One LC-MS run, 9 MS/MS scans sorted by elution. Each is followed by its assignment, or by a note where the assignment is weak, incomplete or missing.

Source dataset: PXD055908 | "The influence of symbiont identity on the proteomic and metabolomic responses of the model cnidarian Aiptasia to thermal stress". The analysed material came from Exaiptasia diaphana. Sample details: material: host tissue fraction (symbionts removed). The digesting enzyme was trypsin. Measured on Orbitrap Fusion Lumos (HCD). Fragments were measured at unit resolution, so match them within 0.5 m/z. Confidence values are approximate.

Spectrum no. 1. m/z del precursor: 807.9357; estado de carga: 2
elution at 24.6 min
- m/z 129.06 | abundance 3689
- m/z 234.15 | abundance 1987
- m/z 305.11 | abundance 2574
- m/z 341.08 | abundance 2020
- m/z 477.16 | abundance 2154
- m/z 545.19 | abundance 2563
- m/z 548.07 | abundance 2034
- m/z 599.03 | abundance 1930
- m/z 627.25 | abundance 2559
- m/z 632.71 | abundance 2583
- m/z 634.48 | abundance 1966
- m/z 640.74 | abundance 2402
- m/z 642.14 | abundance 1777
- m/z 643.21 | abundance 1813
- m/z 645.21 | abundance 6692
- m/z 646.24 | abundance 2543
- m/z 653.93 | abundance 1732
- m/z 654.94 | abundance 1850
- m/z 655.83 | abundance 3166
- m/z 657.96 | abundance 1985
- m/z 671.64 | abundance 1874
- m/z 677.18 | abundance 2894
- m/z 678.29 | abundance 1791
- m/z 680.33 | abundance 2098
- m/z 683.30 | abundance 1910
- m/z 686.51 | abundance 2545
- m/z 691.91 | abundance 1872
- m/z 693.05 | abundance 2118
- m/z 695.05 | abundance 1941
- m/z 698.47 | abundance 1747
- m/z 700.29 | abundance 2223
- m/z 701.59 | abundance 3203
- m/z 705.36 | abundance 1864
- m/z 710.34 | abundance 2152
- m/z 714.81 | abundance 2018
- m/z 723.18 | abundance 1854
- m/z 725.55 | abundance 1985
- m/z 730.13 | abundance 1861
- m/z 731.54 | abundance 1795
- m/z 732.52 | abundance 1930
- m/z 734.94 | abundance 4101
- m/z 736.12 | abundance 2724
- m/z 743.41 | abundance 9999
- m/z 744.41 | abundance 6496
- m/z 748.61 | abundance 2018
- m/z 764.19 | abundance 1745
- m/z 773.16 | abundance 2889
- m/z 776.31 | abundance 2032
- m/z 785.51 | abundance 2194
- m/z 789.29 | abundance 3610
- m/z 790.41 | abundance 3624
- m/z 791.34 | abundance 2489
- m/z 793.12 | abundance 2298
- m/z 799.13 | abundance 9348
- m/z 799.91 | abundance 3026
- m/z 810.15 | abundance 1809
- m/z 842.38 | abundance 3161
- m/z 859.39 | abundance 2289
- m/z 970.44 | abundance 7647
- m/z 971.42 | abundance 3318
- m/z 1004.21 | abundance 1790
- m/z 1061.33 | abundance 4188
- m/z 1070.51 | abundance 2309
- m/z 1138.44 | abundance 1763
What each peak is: {"234.15": "y2 +SK", "305.11": "y3 +A", "477.16": "y5 +GD", "548.07": "y6 +A", "645.21": "y7 +P", "1070.51": "y11", "545.19": "b4", "642.14": "b5 +P", "743.41": "b6 +T", "842.38": "b7 +V", "970.44": "b8 +K", "1138.44": "b10 +PA", "655.83": "b12++ +GD", "734.94": "b14++ +AS", "129.06": "y1-H2O", "627.25": "y7-H2O", "799.13": "parent-H2O++", "646.24": "y7 isotope", "971.42": "b8 isotope"}
Suggested sequence: (cam)-SPFRPTVKPAGDASK (likely, 70%)
Observed mass: 1613.857 Da

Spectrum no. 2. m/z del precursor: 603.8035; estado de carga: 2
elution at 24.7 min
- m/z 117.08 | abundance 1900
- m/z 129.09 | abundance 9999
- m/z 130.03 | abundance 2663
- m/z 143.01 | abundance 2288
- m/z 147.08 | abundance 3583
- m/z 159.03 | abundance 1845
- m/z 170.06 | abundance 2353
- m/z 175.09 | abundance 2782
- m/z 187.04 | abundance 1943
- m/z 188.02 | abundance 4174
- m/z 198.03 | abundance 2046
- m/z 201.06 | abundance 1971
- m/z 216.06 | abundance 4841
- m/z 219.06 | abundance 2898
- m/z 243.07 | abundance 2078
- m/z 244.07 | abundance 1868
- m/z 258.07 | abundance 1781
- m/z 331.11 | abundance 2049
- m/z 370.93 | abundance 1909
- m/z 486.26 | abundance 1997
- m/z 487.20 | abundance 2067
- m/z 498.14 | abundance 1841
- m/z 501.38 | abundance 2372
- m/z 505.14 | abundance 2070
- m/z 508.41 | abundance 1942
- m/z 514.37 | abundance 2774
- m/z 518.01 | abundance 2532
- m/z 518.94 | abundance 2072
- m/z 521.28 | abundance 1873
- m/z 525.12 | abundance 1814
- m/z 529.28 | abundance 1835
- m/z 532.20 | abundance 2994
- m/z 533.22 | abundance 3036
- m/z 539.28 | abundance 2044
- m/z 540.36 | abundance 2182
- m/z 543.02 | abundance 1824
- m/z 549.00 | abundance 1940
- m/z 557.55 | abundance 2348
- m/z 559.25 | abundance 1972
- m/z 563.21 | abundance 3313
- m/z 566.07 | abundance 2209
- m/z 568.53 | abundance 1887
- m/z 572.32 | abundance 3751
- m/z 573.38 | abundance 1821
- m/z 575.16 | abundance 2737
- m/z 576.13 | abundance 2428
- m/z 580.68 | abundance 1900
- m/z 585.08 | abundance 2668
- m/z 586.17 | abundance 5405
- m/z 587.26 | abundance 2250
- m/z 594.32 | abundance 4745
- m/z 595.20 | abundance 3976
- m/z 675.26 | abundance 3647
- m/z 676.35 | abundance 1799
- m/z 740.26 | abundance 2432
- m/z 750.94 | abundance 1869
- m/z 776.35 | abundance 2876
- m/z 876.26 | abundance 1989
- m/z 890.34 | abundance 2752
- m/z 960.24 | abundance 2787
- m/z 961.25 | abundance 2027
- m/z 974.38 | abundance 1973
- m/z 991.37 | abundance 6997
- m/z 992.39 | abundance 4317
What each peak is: {"147.08": "y1 +K", "331.11": "y3 +AL", "533.22": "y5 +SD", "675.26": "y7 +AA", "776.35": "y8 +T", "890.34": "y9 +N", "991.37": "y10 +T", "216.06": "b2 +(cam)-SA", "532.20": "b5 +TNT", "876.26": "b9", "129.09": "y1-H2O", "243.07": "y2-NH3", "974.38": "y10-NH3", "198.03": "b2-H2O", "586.17": "b6-NH3", "117.08": "a1", "188.02": "a2", "676.35": "y7 isotope", "992.39": "y10 isotope"}
Suggested sequence: (cam)-SATNTAASDALK (likely, 65%)
Observed mass: 1205.592 Da

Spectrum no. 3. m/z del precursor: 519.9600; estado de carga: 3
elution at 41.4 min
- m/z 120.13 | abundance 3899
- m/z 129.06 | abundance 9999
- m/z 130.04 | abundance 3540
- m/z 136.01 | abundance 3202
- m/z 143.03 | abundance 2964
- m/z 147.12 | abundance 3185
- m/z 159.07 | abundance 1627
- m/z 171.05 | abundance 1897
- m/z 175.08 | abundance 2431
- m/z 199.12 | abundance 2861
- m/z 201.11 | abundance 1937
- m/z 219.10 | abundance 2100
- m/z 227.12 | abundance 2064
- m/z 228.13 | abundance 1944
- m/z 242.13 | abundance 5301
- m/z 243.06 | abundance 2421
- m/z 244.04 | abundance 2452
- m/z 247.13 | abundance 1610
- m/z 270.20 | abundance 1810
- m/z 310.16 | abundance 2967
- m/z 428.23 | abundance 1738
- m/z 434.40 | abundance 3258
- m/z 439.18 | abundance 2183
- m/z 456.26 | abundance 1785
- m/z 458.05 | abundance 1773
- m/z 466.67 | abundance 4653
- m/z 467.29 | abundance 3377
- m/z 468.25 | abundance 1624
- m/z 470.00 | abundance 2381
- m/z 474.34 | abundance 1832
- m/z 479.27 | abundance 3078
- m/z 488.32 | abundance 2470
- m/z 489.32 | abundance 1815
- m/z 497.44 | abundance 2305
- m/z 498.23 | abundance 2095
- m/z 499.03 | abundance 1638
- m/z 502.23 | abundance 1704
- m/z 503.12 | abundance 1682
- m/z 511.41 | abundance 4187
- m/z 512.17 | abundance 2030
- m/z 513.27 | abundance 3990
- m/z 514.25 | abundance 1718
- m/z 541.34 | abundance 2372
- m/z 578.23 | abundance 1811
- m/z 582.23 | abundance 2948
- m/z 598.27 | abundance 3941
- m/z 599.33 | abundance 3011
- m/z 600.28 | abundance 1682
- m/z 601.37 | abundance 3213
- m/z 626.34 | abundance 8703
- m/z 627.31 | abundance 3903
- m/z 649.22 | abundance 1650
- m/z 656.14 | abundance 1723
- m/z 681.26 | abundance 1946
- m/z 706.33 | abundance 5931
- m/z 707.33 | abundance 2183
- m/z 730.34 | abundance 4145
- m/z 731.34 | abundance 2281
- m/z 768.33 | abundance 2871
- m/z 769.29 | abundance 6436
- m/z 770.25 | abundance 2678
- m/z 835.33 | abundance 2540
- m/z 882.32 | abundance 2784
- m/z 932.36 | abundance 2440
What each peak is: {"147.12": "y1 +K", "479.27": "y5", "578.23": "y6 +V", "649.22": "y7 +A", "835.33": "y9 +EG", "932.36": "y10 +P", "466.67": "y10++", "513.27": "b4", "626.34": "b5 +I", "656.14": "b13++", "129.06": "a1 or y1-H2O", "706.33": "y8 or b14++", "514.25": "b4 isotope"}
Suggested sequence: (cam)-VRVTIPEGAVSSGTK (likely, 65%)
Observed mass: 1556.858 Da

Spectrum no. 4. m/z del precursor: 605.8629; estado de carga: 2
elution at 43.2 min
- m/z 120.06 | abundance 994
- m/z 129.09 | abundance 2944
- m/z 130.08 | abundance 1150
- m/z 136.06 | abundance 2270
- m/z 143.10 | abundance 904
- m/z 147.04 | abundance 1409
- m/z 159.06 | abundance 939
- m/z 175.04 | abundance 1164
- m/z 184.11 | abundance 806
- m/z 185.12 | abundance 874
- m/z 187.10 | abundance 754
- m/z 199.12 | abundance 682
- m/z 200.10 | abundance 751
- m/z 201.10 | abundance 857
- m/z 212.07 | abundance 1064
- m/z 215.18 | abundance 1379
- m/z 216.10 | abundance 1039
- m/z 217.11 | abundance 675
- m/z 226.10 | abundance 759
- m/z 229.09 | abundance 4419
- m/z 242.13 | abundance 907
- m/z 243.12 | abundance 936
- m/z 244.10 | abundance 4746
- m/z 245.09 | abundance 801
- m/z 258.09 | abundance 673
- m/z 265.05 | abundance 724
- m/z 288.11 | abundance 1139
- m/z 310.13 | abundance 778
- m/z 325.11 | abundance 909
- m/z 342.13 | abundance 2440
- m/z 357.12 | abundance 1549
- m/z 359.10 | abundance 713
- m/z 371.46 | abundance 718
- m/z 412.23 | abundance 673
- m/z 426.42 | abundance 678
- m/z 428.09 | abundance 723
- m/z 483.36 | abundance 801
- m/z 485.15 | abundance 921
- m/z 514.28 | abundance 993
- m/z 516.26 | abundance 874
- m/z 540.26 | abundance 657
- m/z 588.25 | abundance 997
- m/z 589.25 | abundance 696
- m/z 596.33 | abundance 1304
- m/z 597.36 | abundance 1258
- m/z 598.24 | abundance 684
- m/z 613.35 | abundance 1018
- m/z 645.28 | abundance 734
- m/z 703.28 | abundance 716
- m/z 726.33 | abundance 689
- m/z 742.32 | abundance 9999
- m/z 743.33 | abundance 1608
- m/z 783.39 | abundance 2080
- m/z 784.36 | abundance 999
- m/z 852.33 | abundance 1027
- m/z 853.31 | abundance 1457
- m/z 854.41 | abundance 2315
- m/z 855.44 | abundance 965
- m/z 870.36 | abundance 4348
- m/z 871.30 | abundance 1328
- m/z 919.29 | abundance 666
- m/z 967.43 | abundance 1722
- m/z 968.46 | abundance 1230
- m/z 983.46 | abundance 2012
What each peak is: {"147.04": "y1 +K", "244.10": "y2 +P", "514.28": "y5 +AAK", "613.35": "y6 +V", "726.33": "y7 +L", "783.39": "y8 +G", "854.41": "y9 +A", "357.12": "b3 +AD(cam)L", "428.09": "b4 +A", "485.15": "b5 +G", "598.24": "b6 +L", "967.43": "b10", "129.09": "y1-H2O", "596.33": "y6-NH3", "784.36": "y8 isotope", "855.44": "y9 isotope", "968.46": "b10 isotope"}
Suggested sequence: AD(cam)LAGLVAAKPK (toss-up, 40%); else (cam)-ADLAGLVAAKPK (long shot, 15%)
Observed mass: 1209.711 Da

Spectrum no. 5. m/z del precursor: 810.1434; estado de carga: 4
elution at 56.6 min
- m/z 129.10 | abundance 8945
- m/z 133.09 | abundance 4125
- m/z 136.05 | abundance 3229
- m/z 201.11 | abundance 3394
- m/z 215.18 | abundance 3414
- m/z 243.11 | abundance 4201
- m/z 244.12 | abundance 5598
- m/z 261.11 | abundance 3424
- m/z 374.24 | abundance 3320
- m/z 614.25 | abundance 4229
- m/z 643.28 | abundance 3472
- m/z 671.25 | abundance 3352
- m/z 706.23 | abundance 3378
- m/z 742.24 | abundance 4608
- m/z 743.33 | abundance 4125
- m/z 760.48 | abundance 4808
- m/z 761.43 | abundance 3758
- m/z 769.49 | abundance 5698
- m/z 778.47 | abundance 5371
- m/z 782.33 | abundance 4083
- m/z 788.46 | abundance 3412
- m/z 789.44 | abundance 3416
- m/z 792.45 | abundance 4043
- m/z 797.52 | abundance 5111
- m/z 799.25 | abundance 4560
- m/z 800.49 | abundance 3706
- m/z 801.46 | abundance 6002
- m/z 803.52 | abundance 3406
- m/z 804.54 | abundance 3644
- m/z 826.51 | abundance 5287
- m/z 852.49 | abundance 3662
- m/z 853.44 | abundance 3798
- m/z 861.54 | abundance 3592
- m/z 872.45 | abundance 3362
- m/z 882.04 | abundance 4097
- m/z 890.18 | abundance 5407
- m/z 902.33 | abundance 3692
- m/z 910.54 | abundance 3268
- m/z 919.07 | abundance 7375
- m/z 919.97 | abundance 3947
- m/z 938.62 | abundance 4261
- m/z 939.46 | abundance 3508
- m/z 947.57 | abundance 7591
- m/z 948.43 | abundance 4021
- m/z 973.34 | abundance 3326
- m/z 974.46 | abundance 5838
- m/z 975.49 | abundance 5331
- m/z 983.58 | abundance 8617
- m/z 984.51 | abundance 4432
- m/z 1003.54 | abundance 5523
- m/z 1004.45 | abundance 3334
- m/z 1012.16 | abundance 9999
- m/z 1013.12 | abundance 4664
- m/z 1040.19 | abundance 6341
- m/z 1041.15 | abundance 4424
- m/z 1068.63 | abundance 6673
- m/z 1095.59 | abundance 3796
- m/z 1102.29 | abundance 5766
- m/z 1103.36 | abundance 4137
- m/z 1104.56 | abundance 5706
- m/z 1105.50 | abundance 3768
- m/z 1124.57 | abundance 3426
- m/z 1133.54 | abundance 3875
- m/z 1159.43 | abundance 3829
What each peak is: {"261.11": "y2 +NK", "374.24": "y3 +L", "852.49": "y7", "797.52": "y13++", "861.54": "y14++ +Q", "919.07": "y15++ +D", "983.58": "y16++ +E", "1040.19": "y17++ +L", "1133.54": "y18++ +E(cam)", "614.25": "b5", "742.24": "b6 +Q", "902.33": "b7 +C(cam)", "973.34": "b8 +A", "1159.43": "b9 +E(cam)", "129.10": "b2++ or y1-H2O", "243.11": "y2-H2O or b4++"}
Suggested sequence: KQVEEQC(cam)AE(cam)LEDQLQEEQNKVNHLNK (long shot, 20%); else KQVEEQC(cam)AELE(cam)DQLQEEQNKVNHLNK (long shot, 10%); else KQVEEQC(cam)AELED(cam)QLQEEQNKVNHLNK (long shot, 10%); else KQVE(cam)EQC(cam)AELEDQLQEEQNKVNHLNK (long shot, 5%)
Observed mass: 3236.544 Da

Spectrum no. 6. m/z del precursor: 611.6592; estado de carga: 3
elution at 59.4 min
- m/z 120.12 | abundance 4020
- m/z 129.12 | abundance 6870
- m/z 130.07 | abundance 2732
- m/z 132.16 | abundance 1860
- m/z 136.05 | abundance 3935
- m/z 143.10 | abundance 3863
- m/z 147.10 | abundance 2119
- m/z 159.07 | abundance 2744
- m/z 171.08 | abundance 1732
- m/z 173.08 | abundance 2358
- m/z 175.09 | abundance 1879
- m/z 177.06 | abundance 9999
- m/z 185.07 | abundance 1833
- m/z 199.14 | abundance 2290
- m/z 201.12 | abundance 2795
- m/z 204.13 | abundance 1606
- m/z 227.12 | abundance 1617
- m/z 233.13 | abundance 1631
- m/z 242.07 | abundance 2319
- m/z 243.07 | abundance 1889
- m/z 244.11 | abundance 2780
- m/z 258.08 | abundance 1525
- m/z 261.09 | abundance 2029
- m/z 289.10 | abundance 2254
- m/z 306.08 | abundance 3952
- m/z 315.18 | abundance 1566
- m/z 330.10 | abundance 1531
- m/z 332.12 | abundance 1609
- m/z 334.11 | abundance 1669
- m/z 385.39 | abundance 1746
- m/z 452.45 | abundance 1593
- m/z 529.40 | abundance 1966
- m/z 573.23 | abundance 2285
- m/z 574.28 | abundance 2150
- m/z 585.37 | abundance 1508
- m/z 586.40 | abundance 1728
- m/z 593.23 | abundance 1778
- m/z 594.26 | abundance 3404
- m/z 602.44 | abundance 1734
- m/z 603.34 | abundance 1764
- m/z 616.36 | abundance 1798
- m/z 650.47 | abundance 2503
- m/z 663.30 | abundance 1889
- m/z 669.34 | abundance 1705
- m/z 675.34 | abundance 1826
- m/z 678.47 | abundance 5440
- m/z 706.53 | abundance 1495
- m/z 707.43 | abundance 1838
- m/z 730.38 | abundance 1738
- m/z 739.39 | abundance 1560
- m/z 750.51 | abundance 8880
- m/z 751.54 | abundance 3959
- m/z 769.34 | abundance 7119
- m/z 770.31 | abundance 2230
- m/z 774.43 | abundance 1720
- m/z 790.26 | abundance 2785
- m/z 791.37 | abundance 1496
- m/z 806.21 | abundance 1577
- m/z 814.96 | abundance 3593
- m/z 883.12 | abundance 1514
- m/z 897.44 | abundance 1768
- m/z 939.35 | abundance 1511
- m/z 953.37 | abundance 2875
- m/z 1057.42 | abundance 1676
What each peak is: {"147.10": "y1 +K", "204.13": "y2 +G", "332.12": "y3 +Q", "573.23": "y5 +LQ", "769.34": "y7 +PV", "385.39": "y7++", "897.44": "y8 +K", "1057.42": "y9 +C(cam)", "529.40": "y9++", "650.47": "y11++ +EL", "750.51": "y13++ +SL", "814.96": "y14++ +E", "334.11": "b2 +(cam)-FE", "663.30": "b5 +SLE", "129.12": "y1-H2O", "315.18": "y3-NH3", "678.47": "b11-H2O++", "177.06": "a1", "306.08": "a2", "120.12": "imm F", "770.31": "y7 isotope"}
Suggested sequence: (cam)-FESLELC(cam)KPVLQQGK (likely, 70%)
Observed mass: 1831.956 Da

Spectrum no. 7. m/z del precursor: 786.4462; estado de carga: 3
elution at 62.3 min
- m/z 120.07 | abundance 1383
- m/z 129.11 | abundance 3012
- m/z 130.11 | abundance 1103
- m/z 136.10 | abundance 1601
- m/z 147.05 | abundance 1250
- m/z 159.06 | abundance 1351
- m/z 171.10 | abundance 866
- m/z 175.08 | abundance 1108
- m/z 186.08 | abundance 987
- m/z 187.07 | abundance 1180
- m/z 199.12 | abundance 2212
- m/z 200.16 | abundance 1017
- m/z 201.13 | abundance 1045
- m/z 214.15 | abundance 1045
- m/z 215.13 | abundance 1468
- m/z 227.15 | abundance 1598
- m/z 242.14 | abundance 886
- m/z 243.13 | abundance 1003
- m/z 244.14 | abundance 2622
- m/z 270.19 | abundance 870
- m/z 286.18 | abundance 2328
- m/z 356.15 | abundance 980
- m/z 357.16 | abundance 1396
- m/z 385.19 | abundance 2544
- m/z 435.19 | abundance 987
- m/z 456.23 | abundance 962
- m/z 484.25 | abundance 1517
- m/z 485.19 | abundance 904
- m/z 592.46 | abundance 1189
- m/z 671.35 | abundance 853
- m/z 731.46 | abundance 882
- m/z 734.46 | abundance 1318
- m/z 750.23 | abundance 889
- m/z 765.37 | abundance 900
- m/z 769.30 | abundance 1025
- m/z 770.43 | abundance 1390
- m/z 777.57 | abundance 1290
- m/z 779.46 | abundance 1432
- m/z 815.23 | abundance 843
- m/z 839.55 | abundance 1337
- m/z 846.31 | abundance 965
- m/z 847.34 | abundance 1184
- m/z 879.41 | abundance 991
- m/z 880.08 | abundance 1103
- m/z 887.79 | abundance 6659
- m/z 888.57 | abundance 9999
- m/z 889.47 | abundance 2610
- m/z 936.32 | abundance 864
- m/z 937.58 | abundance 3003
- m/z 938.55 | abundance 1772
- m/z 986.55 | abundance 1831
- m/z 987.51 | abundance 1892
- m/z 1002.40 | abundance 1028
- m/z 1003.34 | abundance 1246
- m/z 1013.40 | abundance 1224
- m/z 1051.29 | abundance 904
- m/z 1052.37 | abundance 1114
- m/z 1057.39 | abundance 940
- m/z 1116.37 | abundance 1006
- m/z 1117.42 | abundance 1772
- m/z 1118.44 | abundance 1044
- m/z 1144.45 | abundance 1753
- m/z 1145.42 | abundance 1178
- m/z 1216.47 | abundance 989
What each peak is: {"147.05": "y1 +K", "839.55": "y16++", "887.79": "y17++ +P", "937.58": "y18++ +V", "215.13": "b2 +VD", "286.18": "b3 +A", "385.19": "b4 +V", "484.25": "b5 +V", "777.57": "b8 +VPP", "129.11": "y1-H2O", "201.13": "y2-NH3", "187.07": "a2", "357.16": "a4", "456.23": "a5", "734.46": "b14++ or y14++", "987.51": "b10 or y19++"}
Suggested sequence: VDAVVVPPLPQRPVVTANASEAK (very likely, 90%)
Observed mass: 2356.317 Da
Order not shown by the fragments: V1-D2, L9-A22

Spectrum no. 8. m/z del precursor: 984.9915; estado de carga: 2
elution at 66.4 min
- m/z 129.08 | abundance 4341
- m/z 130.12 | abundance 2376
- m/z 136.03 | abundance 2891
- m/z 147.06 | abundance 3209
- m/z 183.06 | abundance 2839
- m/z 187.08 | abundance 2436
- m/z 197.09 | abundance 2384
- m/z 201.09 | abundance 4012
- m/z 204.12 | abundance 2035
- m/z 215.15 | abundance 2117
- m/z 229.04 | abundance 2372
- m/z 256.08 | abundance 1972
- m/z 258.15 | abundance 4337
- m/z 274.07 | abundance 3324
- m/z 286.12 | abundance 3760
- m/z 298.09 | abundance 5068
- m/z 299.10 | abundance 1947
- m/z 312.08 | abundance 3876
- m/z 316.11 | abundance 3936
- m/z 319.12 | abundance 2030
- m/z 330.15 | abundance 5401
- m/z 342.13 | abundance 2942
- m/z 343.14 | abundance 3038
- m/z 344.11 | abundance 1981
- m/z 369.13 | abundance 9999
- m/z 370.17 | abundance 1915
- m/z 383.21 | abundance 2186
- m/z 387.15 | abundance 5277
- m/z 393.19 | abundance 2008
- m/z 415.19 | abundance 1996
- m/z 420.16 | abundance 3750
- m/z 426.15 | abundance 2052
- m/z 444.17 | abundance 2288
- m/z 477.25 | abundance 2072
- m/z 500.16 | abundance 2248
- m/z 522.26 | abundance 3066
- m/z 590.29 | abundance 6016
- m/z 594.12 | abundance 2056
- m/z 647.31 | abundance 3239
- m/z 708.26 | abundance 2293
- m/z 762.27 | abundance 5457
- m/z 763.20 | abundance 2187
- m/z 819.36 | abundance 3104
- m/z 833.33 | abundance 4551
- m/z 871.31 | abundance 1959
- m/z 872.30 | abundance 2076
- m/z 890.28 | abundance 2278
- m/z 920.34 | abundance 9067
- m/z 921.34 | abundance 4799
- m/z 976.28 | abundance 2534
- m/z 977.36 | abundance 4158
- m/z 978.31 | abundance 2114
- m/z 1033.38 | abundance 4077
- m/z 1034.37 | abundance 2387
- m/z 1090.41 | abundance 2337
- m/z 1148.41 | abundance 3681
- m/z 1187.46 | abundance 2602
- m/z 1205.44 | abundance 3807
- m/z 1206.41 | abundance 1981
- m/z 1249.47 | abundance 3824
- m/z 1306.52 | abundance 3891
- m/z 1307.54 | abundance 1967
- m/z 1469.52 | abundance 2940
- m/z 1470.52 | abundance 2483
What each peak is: no assignments
Suggested sequence: none found
Observed mass: 1967.968 Da

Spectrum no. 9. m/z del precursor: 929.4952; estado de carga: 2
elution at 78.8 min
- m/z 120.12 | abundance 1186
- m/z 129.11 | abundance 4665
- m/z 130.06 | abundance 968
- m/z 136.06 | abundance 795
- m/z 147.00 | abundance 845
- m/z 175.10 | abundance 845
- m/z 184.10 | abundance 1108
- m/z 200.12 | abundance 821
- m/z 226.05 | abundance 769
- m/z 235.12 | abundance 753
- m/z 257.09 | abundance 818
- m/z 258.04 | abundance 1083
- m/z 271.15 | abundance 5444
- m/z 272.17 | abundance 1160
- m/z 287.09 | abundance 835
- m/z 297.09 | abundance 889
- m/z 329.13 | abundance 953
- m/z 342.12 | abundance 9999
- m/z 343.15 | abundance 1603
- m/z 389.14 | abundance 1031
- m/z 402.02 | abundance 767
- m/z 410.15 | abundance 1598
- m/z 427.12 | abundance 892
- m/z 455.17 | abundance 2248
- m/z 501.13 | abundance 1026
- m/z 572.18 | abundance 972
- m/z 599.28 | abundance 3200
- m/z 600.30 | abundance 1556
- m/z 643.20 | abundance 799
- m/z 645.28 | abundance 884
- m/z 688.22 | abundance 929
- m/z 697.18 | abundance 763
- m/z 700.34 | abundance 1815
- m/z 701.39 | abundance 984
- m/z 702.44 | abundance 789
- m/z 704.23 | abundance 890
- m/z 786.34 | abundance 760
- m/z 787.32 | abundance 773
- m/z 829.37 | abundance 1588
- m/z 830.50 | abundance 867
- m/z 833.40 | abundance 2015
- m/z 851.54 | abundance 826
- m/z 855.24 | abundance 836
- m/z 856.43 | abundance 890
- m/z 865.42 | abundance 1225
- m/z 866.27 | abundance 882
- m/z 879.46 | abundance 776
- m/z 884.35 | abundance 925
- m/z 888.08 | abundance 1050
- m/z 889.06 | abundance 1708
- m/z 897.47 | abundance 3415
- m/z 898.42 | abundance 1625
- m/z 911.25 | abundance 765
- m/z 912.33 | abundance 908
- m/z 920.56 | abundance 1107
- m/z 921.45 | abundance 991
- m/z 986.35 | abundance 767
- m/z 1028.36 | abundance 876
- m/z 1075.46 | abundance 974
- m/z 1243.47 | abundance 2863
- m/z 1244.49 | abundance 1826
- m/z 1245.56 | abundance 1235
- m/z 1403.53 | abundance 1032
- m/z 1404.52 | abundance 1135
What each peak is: {"147.00": "y1 +K", "389.14": "y3 +LE", "599.28": "y5 +PL", "700.34": "y6 +T", "829.37": "y7 +E", "1075.46": "y9 +FV", "1243.47": "y11 +PA", "1403.53": "y12 +C(cam)", "851.54": "y15++ +NAI", "271.15": "b2 +(cam)-VN", "342.12": "b3 +A", "455.17": "b4 +I", "258.04": "y2-H2O", "912.33": "b8-H2O", "129.11": "a1", "427.12": "a4", "920.56": "parent-H2O++", "120.12": "imm F", "600.30": "y5 isotope", "701.39": "y6 isotope", "830.50": "y7 isotope", "1244.49": "y11 isotope", "1404.52": "y12 isotope"}
Suggested sequence: (cam)-VNAIC(cam)PAFVETPLLEK (likely, 75%)
Observed mass: 1856.976 Da